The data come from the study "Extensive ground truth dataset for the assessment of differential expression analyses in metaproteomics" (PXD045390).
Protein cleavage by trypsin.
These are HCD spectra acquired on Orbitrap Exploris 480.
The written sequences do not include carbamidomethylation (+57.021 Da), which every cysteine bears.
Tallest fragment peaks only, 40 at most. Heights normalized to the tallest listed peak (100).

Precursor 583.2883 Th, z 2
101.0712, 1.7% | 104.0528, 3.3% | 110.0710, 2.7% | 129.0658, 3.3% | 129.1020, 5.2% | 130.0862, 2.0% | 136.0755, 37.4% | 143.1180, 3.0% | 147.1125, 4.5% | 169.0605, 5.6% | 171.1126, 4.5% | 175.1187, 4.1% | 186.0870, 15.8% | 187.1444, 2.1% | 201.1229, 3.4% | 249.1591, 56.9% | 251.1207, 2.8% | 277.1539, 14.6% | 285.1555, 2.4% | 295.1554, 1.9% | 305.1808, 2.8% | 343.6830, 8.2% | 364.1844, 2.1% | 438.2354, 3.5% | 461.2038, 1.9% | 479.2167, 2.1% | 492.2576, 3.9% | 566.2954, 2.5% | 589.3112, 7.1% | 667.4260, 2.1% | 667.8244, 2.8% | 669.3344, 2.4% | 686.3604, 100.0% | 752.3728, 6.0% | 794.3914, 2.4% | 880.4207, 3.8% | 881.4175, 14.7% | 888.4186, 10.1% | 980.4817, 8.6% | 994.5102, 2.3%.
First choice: GQVEWQYQK (very strong, 99%)
Chemical formula: C53H76N14O16; Calculated monoisotopic mass: 1164.5564 Da; Precursor mass error: +4.9 ppm; Explained intensity: 30%; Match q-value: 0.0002; Measured neutral mass: 1164.562 Da; Residues whose order the peaks leave open: G1-Q2, Y7-Q8
Fragment assignments: Imm-Y at 136.0755, b2 at 186.0870, y6 at 881.4175, y7 at 980.4817, y5 at 752.3728, b2-17 at 169.0605, y1-18 at 129.1020, y1 at 147.1125, y3 at 438.2354, y4 at 566.2954, b3 at 285.1555, y1-17 at 130.0862, Imm-Q at 101.0712